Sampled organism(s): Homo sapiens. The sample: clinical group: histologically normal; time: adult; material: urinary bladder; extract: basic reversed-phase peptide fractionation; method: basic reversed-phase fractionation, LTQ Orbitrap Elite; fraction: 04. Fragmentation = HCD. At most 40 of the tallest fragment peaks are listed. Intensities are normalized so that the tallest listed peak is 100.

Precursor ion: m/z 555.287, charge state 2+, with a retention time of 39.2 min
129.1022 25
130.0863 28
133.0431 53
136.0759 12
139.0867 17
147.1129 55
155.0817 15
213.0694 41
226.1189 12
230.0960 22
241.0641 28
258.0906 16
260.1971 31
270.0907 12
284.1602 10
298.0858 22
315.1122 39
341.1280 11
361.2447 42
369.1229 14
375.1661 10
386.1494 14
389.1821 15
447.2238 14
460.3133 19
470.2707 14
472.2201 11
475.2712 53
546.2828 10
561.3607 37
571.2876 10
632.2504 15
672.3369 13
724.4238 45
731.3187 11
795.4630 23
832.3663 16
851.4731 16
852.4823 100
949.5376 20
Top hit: C[+57.0215]PGAYTVTIK
Confidence in the match: 99%
Mods: carbamidomethylation on C1; Elemental formula: C49H80N12O15S; Calculated mass: 1108.5587 Da; Intensity explained: 75%; Bond coverage: 9 of 9; Precursor neutral mass: 1108.559 Da
Annotated peaks: 852.4823: y8; 147.1129: y1; 133.0431: a1; 475.2712: y9(2+); 724.4238: y6; 361.2447: y3; 315.1122: b3; 561.3607: y5; 260.1971: y2; 130.0863: y1-17; 129.1022: y1-18; 795.4630: y7; 230.0960: a2; 949.5376: y9; 460.3133: y4; 258.0906: b2; 832.3663: b8-18; 632.2504: b6-18; 155.0817: internal PG; 389.1821: internal PGAY; 386.1494: b4; 136.0759: immonium Y; 226.1189: internal PGA; 731.3187: b7-18; 546.2828: p-18(2+)